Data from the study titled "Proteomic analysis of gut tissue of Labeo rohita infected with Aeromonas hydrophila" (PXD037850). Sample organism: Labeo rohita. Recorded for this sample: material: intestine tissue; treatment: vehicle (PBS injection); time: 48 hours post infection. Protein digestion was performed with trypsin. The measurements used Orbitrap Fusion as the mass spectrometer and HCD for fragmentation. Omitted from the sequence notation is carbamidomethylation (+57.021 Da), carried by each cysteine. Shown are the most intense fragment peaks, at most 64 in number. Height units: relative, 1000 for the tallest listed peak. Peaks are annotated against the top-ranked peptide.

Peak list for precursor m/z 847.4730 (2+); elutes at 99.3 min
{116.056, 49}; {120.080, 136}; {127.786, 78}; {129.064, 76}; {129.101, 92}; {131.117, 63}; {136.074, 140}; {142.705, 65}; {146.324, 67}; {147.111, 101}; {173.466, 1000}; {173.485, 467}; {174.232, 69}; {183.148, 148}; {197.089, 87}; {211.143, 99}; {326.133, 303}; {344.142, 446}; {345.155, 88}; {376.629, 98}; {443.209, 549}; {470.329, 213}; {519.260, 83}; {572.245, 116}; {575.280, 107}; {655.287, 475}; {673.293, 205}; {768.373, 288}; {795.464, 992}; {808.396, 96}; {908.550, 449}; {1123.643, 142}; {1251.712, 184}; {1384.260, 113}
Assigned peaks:
147.111 y1
470.329 y4
795.464 y7
908.550 y8
1251.712 y11
344.142 b3
443.209 b4
572.245 b5
673.293 b6
129.101 y1-18
197.089 b2-18
326.133 b3-18
655.287 b6-18
768.373 b7-18
183.148 LP-28 internal
211.143 LP internal
Proposed sequence: (+42.01)-ATEVETLLPNNPLLK, confident
Modifications: acetylation on the N-terminus; Monoisotopic mass: 1692.9298 Da; Mass error: +1.0 ppm; Explained intensity: 62%; Bond coverage: 8 of 14; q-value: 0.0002; Observed mass: 1692.931 Da; Residues the ladder does not order: A1-E3, P9-N11, P12-L14